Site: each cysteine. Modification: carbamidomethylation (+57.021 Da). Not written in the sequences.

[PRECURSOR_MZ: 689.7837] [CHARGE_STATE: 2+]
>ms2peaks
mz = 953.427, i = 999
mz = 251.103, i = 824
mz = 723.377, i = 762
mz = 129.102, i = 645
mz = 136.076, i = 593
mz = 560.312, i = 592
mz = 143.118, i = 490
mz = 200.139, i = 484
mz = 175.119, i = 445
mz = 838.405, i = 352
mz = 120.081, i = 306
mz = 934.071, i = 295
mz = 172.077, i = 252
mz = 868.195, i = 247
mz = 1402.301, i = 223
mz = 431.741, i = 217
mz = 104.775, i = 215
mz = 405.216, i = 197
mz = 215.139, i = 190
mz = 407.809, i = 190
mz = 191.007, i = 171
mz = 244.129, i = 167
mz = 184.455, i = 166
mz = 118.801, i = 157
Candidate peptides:
1. DYM(ox)DDYSANLR - 99%
Modifications: oxidation on M3
Error: +1.6 ppm
Share of listed intensity explained: 50%
Backbone bonds with an ion: 5 of 10
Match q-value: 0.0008
Precursor neutral mass: 1377.553 Da
Residues whose order the peaks leave open: D1-M3, S7-L10
Peak labels: 953.427 (y8), 251.103 (a2), 723.377 (y6), 136.076 (imm Y), 560.312 (y5), 175.119 (y1), 838.405 (y7)

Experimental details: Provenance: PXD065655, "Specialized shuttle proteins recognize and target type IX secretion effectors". Sampled organism(s): Flavobacterium johnsoniae. The sample: strain: CJ1827 (streptomycin-resistant derivative of ATCC 17061); material: cell lysate; medium: Casitone Yeast Extract (CYE); extract: anti-GFP co-immunoprecipitation after DSSO cross-linking. Proteolytic enzyme: trypsin. Instrument used: Q Exactive Plus. Fragment peaks have been charge-reduced to 1+ wherever their charge could be determined.